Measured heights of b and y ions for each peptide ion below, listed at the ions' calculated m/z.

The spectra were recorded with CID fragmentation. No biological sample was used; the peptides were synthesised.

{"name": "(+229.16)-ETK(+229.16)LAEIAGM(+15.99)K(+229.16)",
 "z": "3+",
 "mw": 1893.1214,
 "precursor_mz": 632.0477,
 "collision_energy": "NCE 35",
 "ms2": [[359.213, 5, "b1"], [376.276, 12, "y1"], [409.263, 11, "b3^2"], [460.260, 4, "b2"], [465.805, 18, "b4^2"], [501.323, 36, "b5^2"], [523.311, 6, "y2"], [565.845, 80, "b6^2"], [580.333, 30, "y3"], [622.387, 76, "b7^2"], [651.370, 20, "y4"], [657.905, 100, "b8^2"], [686.416, 16, "b9^2"], [717.941, 3, "y9^2"], [759.934, 11, "b10^2"], [764.454, 13, "y5"], [768.465, 10, "y10^2"], [893.496, 6, "y6"], [964.534, 3, "y7"], [1001.640, 1, "b5"], [1130.682, 3, "b6"], [1314.803, 1, "b8"]]}

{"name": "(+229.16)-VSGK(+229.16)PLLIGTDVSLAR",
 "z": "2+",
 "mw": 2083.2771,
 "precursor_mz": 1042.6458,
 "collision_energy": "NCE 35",
 "ms2": [[329.239, 6, "b1"], [359.240, 2, "y3"], [416.271, 5, "b2"], [446.272, 5, "y4"], [473.292, 6, "b3"], [545.341, 66, "y5"], [579.348, 4, "y11^2"], [633.931, 8, "b8^2"], [660.367, 4, "y6"], [662.442, 2, "b9^2"], [712.966, 9, "b10^2"], [761.415, 6, "y7"], [770.479, 26, "b11^2"], [806.503, 8, "y13^2"], [818.437, 29, "y8"], [820.013, 9, "b12^2"], [830.550, 54, "b4"], [835.014, 8, "y14^2"], [863.529, 21, "b13^2"], [878.530, 41, "y15^2"], [920.071, 4, "b14^2"], [927.603, 9, "b5"], [931.521, 34, "y9"], [955.590, 21, "b15^2"], [1044.605, 1, "y10"], [1153.771, 35, "b7"], [1157.689, 6, "y11"], [1254.742, 100, "y12"], [1266.855, 24, "b8"], [1323.876, 4, "b9"], [1424.924, 5, "b10"], [1539.951, 67, "b11"], [1612.000, 4, "y13"], [1639.019, 9, "b12"], [1669.021, 11, "y14"], [1726.052, 2, "b13"], [1756.053, 22, "y15"], [1839.135, 1, "b14"], [1910.173, 15, "b15"]]}

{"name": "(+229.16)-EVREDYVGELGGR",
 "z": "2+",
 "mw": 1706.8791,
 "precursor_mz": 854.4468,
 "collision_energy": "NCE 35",
 "ms2": [[289.162, 3, "y3"], [359.213, 13, "b1"], [402.246, 52, "y4"], [458.281, 6, "b2"], [511.261, 2, "b6^2"], [531.289, 3, "y5"], [547.759, 1, "y10^2"], [560.795, 2, "b7^2"], [588.310, 9, "y6"], [589.306, 5, "b8^2"], [614.382, 13, "b3"], [625.810, 3, "y11^2"], [653.827, 8, "b9^2"], [675.344, 100, "y12^2"], [687.378, 7, "y7"], [710.370, 8, "b10^2"], [738.880, 3, "b11^2"], [743.425, 15, "b4"], [767.391, 23, "b12^2"], [850.442, 26, "y8"], [858.452, 50, "b5"], [965.469, 16, "y9"], [1021.515, 5, "b6"], [1094.511, 15, "y10"], [1120.584, 6, "b7"], [1177.605, 5, "b8"], [1250.612, 1, "y11"], [1306.648, 36, "b9"], [1349.681, 11, "y12"], [1419.732, 4, "b10"], [1476.753, 2, "b11"], [1533.775, 11, "b12"]]}

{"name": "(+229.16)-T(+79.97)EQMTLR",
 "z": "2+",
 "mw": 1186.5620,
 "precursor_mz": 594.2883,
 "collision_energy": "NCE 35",
 "ms2": [[175.119, 24, "y1"], [260.649, 8, "y4^2"], [288.203, 23, "y2"], [389.251, 32, "y3"], [411.184, 50, "b1"], [520.291, 46, "y4"], [540.227, 34, "b2"], [648.350, 63, "y5"], [668.285, 32, "b3"], [777.392, 100, "y6"], [799.326, 30, "b4"], [900.374, 7, "b5"], [1013.458, 17, "b6"]]}

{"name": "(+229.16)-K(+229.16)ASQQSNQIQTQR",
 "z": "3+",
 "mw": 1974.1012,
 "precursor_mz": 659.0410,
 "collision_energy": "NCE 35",
 "ms2": [[294.218, 12, "b1^2"], [303.178, 14, "y2"], [323.188, 2, "y5^2"], [329.736, 14, "b2^2"], [373.252, 24, "b3^2"], [387.217, 12, "y6^2"], [404.225, 24, "y3"], [437.282, 80, "b4^2"], [444.238, 6, "y7^2"], [487.754, 39, "y8^2"], [501.311, 71, "b5^2"], [532.284, 43, "y4"], [544.827, 47, "b6^2"], [551.784, 10, "y9^2"], [587.428, 18, "b1"], [601.848, 100, "b7^2"], [615.813, 16, "y10^2"], [645.368, 51, "y5"], [665.878, 86, "b8^2"], [722.420, 59, "b9^2"], [745.497, 8, "b3"], [773.426, 29, "y6"], [786.449, 100, "b10^2"], [836.973, 29, "b11^2"], [873.556, 43, "b4"], [887.469, 43, "y7"], [901.002, 65, "b12^2"], [974.501, 49, "y8"], [1001.614, 8, "b5"], [1088.646, 8, "b6"], [1102.560, 27, "y9"], [1202.689, 6, "b7"], [1230.619, 6, "y10"], [1317.651, 6, "y11"], [1388.688, 6, "y12"]]}